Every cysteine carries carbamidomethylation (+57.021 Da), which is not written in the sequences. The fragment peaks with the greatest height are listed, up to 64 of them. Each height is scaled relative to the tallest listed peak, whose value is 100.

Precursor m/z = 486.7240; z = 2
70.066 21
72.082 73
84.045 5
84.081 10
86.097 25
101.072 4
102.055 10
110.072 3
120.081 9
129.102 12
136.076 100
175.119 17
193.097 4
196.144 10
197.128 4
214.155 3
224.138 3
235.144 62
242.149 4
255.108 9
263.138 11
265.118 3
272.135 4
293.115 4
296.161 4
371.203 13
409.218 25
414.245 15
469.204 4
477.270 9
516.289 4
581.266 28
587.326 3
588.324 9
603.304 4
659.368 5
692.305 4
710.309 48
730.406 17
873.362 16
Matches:
* VYEGDFSR [almost certain, 99%]
Formula: C43H61N11O15 | Monoisotopic mass: 971.4349 Da | Matched intensity: 64% | Cleavages seen: 4 of 7 | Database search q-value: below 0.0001 | Protein: Phosphoribosylaminoimidazole-succinocarboxamide synthase 1 (purC1, Q9A5F9) | Residues: 184-191 | Order not fixed by the main ion series: V1-Y2, G4-D5, F6-S7
Peak labels: 175.119: y1, 409.218: y3, 581.266: y5, 710.309: y6, 263.138: b2, 235.144: a2, 265.118: YE-28 internal, 293.115: YE internal, 72.082: imm. V, 84.045: imm. E-18, 102.055: imm. E, 120.081: imm. F, 136.076: imm. Y

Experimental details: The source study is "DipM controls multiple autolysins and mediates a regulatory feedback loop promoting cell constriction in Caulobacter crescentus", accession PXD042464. Biological source: Caulobacter vibrioides. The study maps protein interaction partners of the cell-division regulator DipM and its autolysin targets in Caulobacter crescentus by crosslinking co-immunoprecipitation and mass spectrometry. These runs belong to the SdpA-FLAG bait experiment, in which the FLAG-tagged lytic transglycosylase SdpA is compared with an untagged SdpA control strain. Sample conditions: strain: NA1000 derivative; material: cells; extract: anti-FLAG co-immunoprecipitation after formaldehyde crosslinking. Proteolysis: trypsin. Run on Q Exactive Plus, fragmented with HCD.